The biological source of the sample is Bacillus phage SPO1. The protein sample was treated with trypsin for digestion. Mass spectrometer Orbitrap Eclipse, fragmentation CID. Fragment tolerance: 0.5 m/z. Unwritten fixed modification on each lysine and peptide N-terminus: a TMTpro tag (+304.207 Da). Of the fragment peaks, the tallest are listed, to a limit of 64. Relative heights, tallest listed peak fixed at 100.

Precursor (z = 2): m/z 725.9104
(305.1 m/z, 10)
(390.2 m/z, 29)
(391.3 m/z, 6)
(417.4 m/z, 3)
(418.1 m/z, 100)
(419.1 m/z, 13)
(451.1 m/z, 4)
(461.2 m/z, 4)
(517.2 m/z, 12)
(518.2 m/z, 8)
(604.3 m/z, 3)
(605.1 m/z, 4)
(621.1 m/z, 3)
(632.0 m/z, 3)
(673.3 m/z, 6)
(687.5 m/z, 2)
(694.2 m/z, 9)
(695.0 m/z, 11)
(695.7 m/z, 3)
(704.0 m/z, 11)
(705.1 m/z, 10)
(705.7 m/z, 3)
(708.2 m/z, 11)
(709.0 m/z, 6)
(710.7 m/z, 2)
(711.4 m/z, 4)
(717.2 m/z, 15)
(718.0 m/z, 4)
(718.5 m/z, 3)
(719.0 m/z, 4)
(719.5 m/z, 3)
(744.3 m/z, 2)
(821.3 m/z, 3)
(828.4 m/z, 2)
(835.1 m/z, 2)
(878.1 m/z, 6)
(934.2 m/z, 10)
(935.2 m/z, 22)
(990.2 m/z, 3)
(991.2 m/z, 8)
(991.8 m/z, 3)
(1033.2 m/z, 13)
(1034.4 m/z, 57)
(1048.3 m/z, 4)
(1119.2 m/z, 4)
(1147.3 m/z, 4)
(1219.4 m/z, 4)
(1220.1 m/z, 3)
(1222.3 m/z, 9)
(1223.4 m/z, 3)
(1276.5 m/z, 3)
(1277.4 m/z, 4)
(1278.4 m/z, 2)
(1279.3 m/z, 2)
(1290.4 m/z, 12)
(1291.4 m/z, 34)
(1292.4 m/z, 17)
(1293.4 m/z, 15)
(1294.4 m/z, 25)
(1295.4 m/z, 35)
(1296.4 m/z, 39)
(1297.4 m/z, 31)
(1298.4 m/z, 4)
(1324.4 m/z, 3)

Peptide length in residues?
Residue count: 12.

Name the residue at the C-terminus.
Arginine (R)

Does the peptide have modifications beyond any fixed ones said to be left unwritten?
No, none to report.

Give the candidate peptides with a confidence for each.
1) IVSESGIGAGTR	0.95

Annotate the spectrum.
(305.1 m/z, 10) [n/a]
(390.2 m/z, 29) [a1+]
(391.3 m/z, 6) [n/a]
(417.4 m/z, 3) [n/a]
(418.1 m/z, 100) [b1+]
(419.1 m/z, 13) [b1+ isotope]
(451.1 m/z, 4) [n/a]
(461.2 m/z, 4) [y5+]
(517.2 m/z, 12) [b2+]
(518.2 m/z, 8) [n/a]
(604.3 m/z, 3) [b3+]
(605.1 m/z, 4) [n/a]
(621.1 m/z, 3) [n/a]
(632.0 m/z, 3) [n/a]
(673.3 m/z, 6) [n/a]
(687.5 m/z, 2) [n/a]
(694.2 m/z, 9) [n/a]
(695.0 m/z, 11) [n/a]
(695.7 m/z, 3) [n/a]
(704.0 m/z, 11) [n/a]
(705.1 m/z, 10) [n/a]
(705.7 m/z, 3) [n/a]
(708.2 m/z, 11) [n/a]
(709.0 m/z, 6) [n/a]
(710.7 m/z, 2) [n/a]
(711.4 m/z, 4) [n/a]
(717.2 m/z, 15) [n/a]
(718.0 m/z, 4) [n/a]
(718.5 m/z, 3) [n/a]
(719.0 m/z, 4) [n/a]
(719.5 m/z, 3) [n/a]
(744.3 m/z, 2) [n/a]
(821.3 m/z, 3) [n/a]
(828.4 m/z, 2) [n/a]
(835.1 m/z, 2) [n/a]
(878.1 m/z, 6) [n/a]
(934.2 m/z, 10) [y10+]
(935.2 m/z, 22) [n/a]
(990.2 m/z, 3) [b7+]
(991.2 m/z, 8) [n/a]
(991.8 m/z, 3) [n/a]
(1033.2 m/z, 13) [y11+]
(1034.4 m/z, 57) [n/a]
(1048.3 m/z, 4) [n/a]
(1119.2 m/z, 4) [n/a]
(1147.3 m/z, 4) [n/a]
(1219.4 m/z, 4) [n/a]
(1220.1 m/z, 3) [n/a]
(1222.3 m/z, 9) [n/a]
(1223.4 m/z, 3) [n/a]
(1276.5 m/z, 3) [b11+]
(1277.4 m/z, 4) [n/a]
(1278.4 m/z, 2) [n/a]
(1279.3 m/z, 2) [n/a]
(1290.4 m/z, 12) [n/a]
(1291.4 m/z, 34) [n/a]
(1292.4 m/z, 17) [n/a]
(1293.4 m/z, 15) [n/a]
(1294.4 m/z, 25) [n/a]
(1295.4 m/z, 35) [n/a]
(1296.4 m/z, 39) [n/a]
(1297.4 m/z, 31) [n/a]
(1298.4 m/z, 4) [n/a]
(1324.4 m/z, 3) [n/a]

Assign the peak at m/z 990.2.
The peak at m/z 990.2 is b7+: the first 7 residues (IVSESGI), charge 1+.

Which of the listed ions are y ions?
y5, y10 and y11.